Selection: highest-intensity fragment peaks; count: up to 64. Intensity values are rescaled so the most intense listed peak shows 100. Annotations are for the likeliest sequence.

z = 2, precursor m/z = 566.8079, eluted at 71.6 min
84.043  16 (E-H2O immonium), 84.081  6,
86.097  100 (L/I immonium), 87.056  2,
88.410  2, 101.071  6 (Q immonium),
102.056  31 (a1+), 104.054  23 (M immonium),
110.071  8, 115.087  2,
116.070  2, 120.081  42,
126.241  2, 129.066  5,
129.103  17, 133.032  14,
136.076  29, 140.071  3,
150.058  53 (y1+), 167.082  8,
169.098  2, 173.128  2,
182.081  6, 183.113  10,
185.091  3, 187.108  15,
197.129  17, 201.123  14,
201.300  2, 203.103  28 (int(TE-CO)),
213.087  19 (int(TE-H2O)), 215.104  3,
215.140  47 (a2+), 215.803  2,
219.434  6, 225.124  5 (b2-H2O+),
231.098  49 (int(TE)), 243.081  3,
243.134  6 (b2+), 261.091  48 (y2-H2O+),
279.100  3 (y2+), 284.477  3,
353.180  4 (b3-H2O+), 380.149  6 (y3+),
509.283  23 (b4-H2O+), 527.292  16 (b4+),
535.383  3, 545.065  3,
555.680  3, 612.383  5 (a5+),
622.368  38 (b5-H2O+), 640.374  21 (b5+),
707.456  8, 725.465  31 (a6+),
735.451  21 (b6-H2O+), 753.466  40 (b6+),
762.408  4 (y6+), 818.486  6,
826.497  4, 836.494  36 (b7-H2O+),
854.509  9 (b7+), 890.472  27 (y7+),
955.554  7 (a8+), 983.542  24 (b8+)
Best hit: EIQRLITEM, confident
Mods: none
Mass error: +4.8 ppm
Backbone bonds with an ion: 7 of 8
Organism: Homo sapiens
Measured neutral mass: 1131.601 Da

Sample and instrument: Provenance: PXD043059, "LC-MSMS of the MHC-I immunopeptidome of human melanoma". The sample comes from Homo sapiens. No protease step here; the peptides were measured undigested. MS instrument: orbitrap.